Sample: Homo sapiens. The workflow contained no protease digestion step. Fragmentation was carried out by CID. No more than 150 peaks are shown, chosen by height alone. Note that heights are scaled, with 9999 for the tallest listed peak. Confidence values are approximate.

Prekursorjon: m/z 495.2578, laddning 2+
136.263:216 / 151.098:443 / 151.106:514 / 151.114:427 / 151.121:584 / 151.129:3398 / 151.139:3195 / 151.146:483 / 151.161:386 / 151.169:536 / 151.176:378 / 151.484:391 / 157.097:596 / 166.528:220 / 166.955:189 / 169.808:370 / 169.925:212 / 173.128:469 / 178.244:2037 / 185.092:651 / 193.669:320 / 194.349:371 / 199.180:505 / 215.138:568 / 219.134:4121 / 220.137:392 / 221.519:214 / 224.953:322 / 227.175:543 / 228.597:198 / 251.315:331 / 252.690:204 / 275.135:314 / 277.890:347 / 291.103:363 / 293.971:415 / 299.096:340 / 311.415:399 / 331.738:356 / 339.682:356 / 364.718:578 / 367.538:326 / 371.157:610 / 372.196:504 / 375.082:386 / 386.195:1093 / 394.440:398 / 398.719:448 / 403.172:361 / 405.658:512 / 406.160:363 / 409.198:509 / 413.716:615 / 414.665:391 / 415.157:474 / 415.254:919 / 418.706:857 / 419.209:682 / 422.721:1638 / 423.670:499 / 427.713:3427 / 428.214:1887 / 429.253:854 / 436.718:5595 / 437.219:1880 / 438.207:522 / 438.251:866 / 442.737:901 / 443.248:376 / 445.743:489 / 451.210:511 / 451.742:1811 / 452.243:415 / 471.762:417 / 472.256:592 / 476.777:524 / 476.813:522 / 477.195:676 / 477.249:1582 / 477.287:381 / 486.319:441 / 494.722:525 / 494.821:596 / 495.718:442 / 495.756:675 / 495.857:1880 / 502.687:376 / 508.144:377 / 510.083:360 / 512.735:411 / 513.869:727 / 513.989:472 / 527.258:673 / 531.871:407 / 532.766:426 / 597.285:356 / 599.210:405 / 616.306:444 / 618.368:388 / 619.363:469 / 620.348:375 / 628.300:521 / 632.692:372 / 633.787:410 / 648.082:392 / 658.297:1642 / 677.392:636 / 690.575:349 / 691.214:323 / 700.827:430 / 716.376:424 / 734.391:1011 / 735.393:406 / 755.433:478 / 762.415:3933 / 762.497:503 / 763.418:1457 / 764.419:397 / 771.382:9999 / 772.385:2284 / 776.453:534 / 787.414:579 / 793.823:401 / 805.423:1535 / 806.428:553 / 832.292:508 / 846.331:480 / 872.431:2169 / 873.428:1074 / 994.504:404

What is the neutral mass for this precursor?
Take the m/z, subtract 1.00728, multiply what remains by 2, and you get 988.501 Da.

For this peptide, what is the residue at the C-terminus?
V, that is, valine.

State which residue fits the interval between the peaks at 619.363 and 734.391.
Difference 115.028, in line with aspartate (D) (residue mass 115.027).

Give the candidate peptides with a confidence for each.
SPADRMLTV (very strong, 99%)

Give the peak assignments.
m/z 157.097: a2+
m/z 185.092: b2+
m/z 215.138: int LT
m/z 219.134: y2+
m/z 220.137: y2+ isotope
m/z 371.157: b4+
m/z 386.195: b7++
m/z 427.713: b8-H2O++
m/z 428.214: b8-H2O++ isotope
m/z 436.718: b8++
m/z 437.219: b8++ isotope
m/z 442.737: y8-H2O++
m/z 451.742: y8++
m/z 452.243: y8++ isotope
m/z 527.258: b5+
m/z 619.363: y5+
m/z 658.297: b6+
m/z 716.376: y6-H2O+
m/z 734.391: y6+
m/z 735.393: y6+ isotope
m/z 771.382: b7+
m/z 772.385: b7+ isotope
m/z 787.414: y7-H2O+
m/z 805.423: y7+
m/z 806.428: y7+ isotope
m/z 872.431: b8+
m/z 873.428: b8+ isotope

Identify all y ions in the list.
y2, y5, y6, y7 and y8.